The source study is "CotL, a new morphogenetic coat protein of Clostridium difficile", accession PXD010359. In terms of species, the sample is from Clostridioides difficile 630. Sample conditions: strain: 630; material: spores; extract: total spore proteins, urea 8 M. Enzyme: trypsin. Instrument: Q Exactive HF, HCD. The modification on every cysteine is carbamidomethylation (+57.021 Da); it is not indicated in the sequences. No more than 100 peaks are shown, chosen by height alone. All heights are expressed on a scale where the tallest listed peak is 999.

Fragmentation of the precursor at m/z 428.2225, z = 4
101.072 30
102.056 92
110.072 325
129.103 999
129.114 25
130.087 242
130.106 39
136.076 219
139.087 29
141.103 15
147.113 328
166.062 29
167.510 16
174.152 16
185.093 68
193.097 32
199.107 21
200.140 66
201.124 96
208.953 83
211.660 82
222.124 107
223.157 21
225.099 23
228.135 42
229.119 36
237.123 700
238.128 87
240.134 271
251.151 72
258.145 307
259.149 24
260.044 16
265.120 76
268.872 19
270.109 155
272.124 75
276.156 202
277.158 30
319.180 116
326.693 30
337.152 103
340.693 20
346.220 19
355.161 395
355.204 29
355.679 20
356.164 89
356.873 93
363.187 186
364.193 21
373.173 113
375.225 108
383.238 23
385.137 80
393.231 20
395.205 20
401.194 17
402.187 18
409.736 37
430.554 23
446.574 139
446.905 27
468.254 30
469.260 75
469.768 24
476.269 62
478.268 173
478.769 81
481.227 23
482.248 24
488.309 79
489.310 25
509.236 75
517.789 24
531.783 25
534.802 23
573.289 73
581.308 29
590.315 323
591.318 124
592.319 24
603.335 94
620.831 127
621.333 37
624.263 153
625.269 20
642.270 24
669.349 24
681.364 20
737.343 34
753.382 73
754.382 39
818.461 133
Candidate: EKDPGDIHSKDLVEK
Confidence: 0.99
Modifications: none
Chemical formula: C73H120N20O27
Precursor mass error: -1.3 ppm
Matched intensity: 63%
Bond coverage: 11 of 14
Protein match: UDP-N-acetylmuramate--L-alanine ligase (murC, Q181B7)
Position in protein: 387-401
Protein's organism: Clostridioides difficile
Ion assignments: a(1) = 102.056, imm H = 110.072, y(1)-H2O = 129.103, y(1)-NH3 = 130.087, y(1)-H2O isotope = 130.106, y(1) = 147.113, int. DI-CO = 201.124, int. IH-CO = 223.157, int. HS = 225.099, int. DI = 229.119, b(2)-H2O = 240.134, int. IH = 251.151, b(2) = 258.145, b(2) isotope = 259.149, int. DPG = 270.109, y(2) = 276.156, y(2) isotope = 277.158, y(8)^3 = 319.180, b(3)-H2O = 355.161, b(3)-H2O isotope = 356.164, y(9)^3 = 356.873, b(3) = 373.173, y(3) = 375.225, int. DPGD = 385.137, y(7)^2 = 409.736, y(12)^3 = 446.574, y(12)^3 isotope = 446.905, y(8)-H2O^2 = 469.260, y(8)^2 = 478.268, y(8)^2 isotope = 478.769, b(9)-H2O^2 = 481.227, y(4) = 488.309, y(4) isotope = 489.310, b(5)-H2O = 509.236, y(9)^2 = 534.802, y(5) = 603.335, y(11)^2 = 620.831, y(11)^2 isotope = 621.333, b(6)-H2O = 624.263, b(6)-H2O isotope = 625.269, b(6) = 642.270, y(12)^2 = 669.349, b(7)-H2O = 737.343, y(7) = 818.461
Probable second peptide in the scan: TYNISEK/2 at m/z 427.72, with b(2) = 265.120, y(3) = 363.187, y(4) = 476.269, y(5) = 590.315, y(6) = 753.382